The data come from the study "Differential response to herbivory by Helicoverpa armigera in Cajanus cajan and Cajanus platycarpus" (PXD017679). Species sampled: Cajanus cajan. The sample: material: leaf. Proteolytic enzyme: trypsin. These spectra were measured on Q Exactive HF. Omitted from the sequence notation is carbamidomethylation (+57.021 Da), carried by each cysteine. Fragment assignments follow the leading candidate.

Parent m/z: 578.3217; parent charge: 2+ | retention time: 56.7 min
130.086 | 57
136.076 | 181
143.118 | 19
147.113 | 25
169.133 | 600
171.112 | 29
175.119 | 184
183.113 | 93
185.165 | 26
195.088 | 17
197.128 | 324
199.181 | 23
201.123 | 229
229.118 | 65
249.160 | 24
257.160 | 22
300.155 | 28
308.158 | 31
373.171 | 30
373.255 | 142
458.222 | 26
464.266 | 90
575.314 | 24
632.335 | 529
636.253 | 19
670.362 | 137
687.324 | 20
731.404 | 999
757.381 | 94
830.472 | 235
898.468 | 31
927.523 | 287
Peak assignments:
175.119 y1
373.255 y3
575.314 y5
632.335 y6
731.404 y7
830.472 y8
927.523 y9
464.266 y9++
229.118 b2
257.160 y2-NH3
308.158 b3-H2O
201.123 a2
169.133 internal VP-CO
197.128 internal VP
Ranking:
1. EVPVVGSDVVR (high, 99%)
Mods: none
Molecular formula: C50H86N14O17
Theoretical neutral mass: 1154.6295 Da
Error: -0.6 ppm
Share of listed intensity explained: 81%
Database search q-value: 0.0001
Source protein: Nuclear pore complex protein Nup160 family (KK1_040178, A0A151R7T9)
Residues: 11-21
Measured neutral mass: 1154.629 Da
Order not fixed by the main ion series: E1-V2, S7-D8